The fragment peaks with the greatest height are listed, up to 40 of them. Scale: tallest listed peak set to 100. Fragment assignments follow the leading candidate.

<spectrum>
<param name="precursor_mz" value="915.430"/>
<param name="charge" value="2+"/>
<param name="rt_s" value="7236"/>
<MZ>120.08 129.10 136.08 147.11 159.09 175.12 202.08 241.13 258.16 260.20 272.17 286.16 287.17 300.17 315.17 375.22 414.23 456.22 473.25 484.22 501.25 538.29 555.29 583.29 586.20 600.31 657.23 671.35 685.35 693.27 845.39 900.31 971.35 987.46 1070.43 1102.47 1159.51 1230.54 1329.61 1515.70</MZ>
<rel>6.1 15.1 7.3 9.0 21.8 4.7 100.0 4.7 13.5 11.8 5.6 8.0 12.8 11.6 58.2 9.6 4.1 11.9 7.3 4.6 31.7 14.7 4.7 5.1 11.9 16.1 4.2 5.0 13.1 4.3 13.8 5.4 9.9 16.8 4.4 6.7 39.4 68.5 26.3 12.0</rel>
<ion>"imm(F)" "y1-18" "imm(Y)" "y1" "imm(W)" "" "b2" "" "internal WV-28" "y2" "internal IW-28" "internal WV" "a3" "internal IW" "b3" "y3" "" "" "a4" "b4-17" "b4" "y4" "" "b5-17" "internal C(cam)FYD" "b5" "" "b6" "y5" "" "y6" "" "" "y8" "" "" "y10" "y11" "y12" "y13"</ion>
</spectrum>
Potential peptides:
* SNIWVAGDAAC(cam)FYDIK	confident
PTMs: carbamidomethylation on C11; Theoretical neutral mass: 1828.8454 Da; Backbone bonds with an ion: 12 of 15; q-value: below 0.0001; Observed mass: 1828.845 Da; Residues whose order the peaks leave open: S1-N2, G7-D8

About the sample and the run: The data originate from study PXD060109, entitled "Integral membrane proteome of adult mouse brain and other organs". Organism: Mus musculus. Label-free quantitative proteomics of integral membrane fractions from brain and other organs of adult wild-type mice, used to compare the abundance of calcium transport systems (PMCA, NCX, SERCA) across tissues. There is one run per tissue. Sample details: genotype: wild type; material: heart; extract: integral membrane fraction (carbonate-extracted); time: adult. Enzyme used for proteolysis: trypsin.